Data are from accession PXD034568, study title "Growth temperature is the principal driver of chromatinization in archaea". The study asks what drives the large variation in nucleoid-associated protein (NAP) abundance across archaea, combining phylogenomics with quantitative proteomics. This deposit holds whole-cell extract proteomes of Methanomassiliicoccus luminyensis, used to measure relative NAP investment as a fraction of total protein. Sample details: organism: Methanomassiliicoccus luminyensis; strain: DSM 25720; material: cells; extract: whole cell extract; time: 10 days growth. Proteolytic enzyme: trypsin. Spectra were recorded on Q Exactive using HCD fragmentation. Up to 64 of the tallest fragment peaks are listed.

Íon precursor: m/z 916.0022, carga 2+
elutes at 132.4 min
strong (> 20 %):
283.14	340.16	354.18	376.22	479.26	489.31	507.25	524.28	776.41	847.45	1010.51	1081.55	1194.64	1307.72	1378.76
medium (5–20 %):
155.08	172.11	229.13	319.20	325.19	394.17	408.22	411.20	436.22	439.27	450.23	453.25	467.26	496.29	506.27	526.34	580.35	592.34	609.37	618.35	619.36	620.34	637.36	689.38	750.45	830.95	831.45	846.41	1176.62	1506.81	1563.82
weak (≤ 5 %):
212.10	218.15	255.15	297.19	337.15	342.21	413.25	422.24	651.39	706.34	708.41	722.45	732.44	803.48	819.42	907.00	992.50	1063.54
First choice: LGPGQALLAYASAELGTAK (99%)
Modified residues: none | Molecular formula: C82H135N21O26 | Calculated mass: 1829.9887 Da | Cleavages seen: 15 of 18 | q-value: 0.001 | Source protein: DNA-directed RNA polymerase subunit Rpo3 (rpo3, R9T5Y4) | Position in protein: 141-159 | Precursor neutral mass: 1829.990 Da | Order not shown by the fragments: L1-G2, P3-G4, A18-K19
Labelled peaks:
y2 +AK: 218.15
y3 +T: 319.20
y4 +G: 376.22
y5 +L: 489.31
y6 +E: 618.35
y7 +A: 689.38
y8 +S: 776.41
y9 +A: 847.45
y10 +Y: 1010.51
y11 +A: 1081.55
y12 +L: 1194.64
y13 +L: 1307.72
y14 +A: 1378.76
y15 +Q: 1506.81
y17++ +PG: 830.95
b4: 325.19
b5 +Q: 453.25
b6 +A: 524.28
b7 +L: 637.36
b8 +L: 750.45
y10-H2O: 992.50
y11-H2O: 1063.54
y12-H2O: 1176.62
b5-NH3: 436.22
b6-H2O: 506.27
b6-NH3: 507.25
b7-H2O: 619.36
b7-NH3: 620.34
b8-H2O: 732.44
b9-H2O: 803.48
a4: 297.19
a6: 496.29
a7: 609.37
a8: 722.45
p-H2O++: 907.00
internal GP: 155.08
internal GPG: 212.10
internal PGQ: 283.14
internal GPGQ: 340.16
internal PGQA: 354.18
internal PGQAL: 467.26
internal PGQALL: 580.35
y17++ M+1: 831.45